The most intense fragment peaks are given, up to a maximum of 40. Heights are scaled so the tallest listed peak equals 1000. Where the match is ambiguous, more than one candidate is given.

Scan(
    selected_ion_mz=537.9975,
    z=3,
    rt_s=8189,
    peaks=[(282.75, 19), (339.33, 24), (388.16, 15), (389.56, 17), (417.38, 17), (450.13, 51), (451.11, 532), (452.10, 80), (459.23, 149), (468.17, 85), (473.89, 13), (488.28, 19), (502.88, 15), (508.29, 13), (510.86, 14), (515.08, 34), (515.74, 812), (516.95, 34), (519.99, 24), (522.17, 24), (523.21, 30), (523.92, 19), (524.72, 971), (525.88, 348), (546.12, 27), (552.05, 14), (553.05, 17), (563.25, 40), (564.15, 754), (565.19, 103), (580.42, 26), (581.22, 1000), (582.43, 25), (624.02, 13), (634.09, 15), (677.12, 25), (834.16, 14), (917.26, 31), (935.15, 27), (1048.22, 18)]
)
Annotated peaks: 451.11 is y1, 564.15 is y2, 677.12 is y3, 339.33 is y3++, 935.15 is b6, 468.17 is b6++, 524.72 is b7++, 581.22 is b8++, 546.12 is y2-H2O, 917.26 is b6-H2O, 459.23 is b6-H2O++, 515.74 is b7-H2O++, 452.10 is y1 M+1, 565.19 is y2 M+1
First choice: [TMTpro]-AEEISTLIK[TMTpro] (prob. 0.99)
Explained intensity: 84%
Bond coverage: 3 of 8
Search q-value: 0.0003
Neutral mass: 1610.971 Da

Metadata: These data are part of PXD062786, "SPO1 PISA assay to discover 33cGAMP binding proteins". The biological material was derived from Bacillus phage SPO1. Infected lysate plus ligand (200 µM) heated 48–58 °C; soluble fraction reduced, alkylated, precipitated, trypsin/LysC digested, TMTpro 16-plex labelled, pooled, high-pH fractionated (6); Orbitrap Eclipse with FAIMS, 180-min nanoLC, SPS-MS3 quantification. The sample: material: phage-infected cell lysate; extract: soluble protein after heat treatment (PISA); multiplexed conditions: buffer control, 3′3′-cGAMP 200 µM, 3′3′-cGG 200 µM; heat gradient 48–58 °C. The digestion used trypsin. The peptide ions were fragmented by CID; the mass spectrometer was Orbitrap Eclipse. Low-resolution MS/MS; allow 0.5 m/z on fragment masses.